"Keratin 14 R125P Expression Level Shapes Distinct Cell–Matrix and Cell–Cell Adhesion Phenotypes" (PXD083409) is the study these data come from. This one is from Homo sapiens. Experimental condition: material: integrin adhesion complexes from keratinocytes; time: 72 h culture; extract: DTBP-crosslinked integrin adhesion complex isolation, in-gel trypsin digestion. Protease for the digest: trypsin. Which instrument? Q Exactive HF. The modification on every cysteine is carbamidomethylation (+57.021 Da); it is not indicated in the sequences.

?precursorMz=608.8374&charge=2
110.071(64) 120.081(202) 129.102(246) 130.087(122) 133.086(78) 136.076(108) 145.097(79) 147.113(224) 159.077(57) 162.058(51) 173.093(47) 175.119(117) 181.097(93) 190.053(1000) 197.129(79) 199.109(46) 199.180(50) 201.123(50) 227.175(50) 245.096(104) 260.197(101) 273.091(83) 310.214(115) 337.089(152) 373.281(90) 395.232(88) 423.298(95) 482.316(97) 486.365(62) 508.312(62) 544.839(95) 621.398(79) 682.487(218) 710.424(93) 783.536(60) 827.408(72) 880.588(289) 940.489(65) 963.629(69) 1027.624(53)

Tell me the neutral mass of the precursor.
Using (m/z − 1.00728) × 2, the mass is 1215.660 Da.

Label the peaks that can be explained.
147.113  y1 +K
260.197  y2 +L
373.281  y3 +L
486.365  y4 +I
682.487  y6 +PV
783.536  y7 +T
880.588  y8 +P
1027.624  y9 +M[+15.9949]
190.053  b1 +[+42.0106]-M[+15.9949]
337.089  b2 +M[+15.9949]
129.102  y1-H2O
130.087  y1-NH3
963.629  y9-CH4SO
273.091  b2-CH4SO
162.058  a1
181.097  int PT-H2O
197.129  int PV
199.109  int PT
199.180  int IL-CO
227.175  int IL
245.096  int M[+15.9949]P
310.214  int PVI
395.232  int PTPV
423.298  int PVIL
508.312  int PTPVI
621.398  int PTPVIL

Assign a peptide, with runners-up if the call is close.
1. [+42.0106]-M[+15.9949]M[+15.9949]PTPVILLK: 99%